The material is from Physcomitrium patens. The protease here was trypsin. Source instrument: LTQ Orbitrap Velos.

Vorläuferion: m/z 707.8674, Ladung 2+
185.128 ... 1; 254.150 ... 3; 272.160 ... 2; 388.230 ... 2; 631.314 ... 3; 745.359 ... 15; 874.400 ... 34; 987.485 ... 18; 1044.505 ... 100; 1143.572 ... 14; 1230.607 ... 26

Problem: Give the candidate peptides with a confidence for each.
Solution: LASVGLENNEVNR
Confidence: 0.99

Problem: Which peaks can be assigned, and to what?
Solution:
185.13,b(2)
254.15,b(3)-H2O
272.16,b(3)
388.23,y(3)
631.31,y(5)
745.36,y(6)
874.40,y(7)
987.49,y(8)
1044.51,y(9)
1143.57,y(10)
1230.61,y(11)

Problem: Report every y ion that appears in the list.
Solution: y3, y5, y6, y7, y8, y9, y10 and y11.

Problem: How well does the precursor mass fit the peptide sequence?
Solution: Error -0.7 ppm vs. calculated m/z 707.8679.

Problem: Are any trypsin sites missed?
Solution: Zero.

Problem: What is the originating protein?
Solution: Fructose-bisphosphate aldolase (LOC112279073, A0A2K1L1Z3), residues 78 to 90.